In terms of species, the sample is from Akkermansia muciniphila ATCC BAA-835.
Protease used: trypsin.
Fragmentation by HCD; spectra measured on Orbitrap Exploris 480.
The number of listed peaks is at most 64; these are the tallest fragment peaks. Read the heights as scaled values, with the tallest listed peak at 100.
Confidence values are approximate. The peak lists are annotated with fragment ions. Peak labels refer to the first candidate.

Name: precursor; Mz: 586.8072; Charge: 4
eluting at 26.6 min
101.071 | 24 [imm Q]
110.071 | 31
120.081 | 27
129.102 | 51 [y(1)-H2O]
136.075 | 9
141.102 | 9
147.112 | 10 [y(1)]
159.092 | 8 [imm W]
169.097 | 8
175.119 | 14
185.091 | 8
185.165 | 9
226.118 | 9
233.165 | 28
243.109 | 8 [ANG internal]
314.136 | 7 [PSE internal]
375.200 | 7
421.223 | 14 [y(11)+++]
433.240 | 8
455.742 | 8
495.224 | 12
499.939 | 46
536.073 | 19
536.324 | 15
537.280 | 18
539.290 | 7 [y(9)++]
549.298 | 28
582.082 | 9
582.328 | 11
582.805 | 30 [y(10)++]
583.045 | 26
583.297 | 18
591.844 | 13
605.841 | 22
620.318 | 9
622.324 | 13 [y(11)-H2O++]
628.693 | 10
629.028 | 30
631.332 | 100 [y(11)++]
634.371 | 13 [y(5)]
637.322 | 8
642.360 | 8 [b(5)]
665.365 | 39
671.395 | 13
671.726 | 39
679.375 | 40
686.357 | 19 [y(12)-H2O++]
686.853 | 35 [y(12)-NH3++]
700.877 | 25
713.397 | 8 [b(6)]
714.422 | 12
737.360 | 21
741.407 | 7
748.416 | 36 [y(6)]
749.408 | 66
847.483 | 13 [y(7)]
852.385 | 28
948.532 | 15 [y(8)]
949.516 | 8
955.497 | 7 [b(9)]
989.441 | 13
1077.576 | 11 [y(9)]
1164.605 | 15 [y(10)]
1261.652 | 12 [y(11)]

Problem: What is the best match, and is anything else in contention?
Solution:
1. VDKWLANGAQPSETVNSMIRK [almost certain]

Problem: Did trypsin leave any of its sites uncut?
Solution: 2 skipped, after K3 and R20.

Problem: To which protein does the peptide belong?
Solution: Small ribosomal subunit protein bS16 (rpsP, B2UMG5), residues 56 to 76.